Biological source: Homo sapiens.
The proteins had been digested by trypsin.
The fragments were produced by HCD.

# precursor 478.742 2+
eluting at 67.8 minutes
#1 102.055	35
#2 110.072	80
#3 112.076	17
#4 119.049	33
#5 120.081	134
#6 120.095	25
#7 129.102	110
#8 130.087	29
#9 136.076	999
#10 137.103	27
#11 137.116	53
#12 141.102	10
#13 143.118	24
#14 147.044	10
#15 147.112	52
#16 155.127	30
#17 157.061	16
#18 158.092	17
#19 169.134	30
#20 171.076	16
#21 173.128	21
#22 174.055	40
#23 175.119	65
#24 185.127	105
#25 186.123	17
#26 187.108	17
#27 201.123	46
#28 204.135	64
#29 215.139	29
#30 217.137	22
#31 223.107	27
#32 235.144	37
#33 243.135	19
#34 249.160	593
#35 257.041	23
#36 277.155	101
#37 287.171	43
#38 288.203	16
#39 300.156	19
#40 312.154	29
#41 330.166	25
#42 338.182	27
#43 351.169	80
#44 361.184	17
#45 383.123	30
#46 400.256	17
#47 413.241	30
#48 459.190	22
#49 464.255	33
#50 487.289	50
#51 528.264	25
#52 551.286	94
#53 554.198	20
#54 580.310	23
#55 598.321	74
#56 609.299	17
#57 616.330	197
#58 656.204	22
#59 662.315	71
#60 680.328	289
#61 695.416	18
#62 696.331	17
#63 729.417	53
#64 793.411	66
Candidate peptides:
- YLESLM(+15.99)GK: 0.99
Modified residues: oxidation on M6 | Theoretical neutral mass: 955.4685 Da | Bond coverage: 7 of 7 | Protein's organism: Homo sapiens | Observed mass: 955.469 Da | Order not shown by the fragments: none
Peak identities: E immonium 102.055; y1-H2O 129.102; y1-NH3 130.087; Y immonium 136.076; y1 147.112; int. SL-CO 173.128; y2-H2O 186.123; y2-NH3 187.108; int. SL 201.123; y2 204.135; int. LE-CO 215.139; int. LE 243.135; a2 249.160; b2 277.155; y3-CH4SO 287.171; int. LES-H2O 312.154; int. LES 330.166; y3 351.169; y4-CH4SO 400.256; y4 464.255; y5-CH4SO 487.289; y5 551.286; y6-CH4SO 616.330; y6-H2O 662.315; y6 680.328; y7-CH4SO 729.417; y7 793.411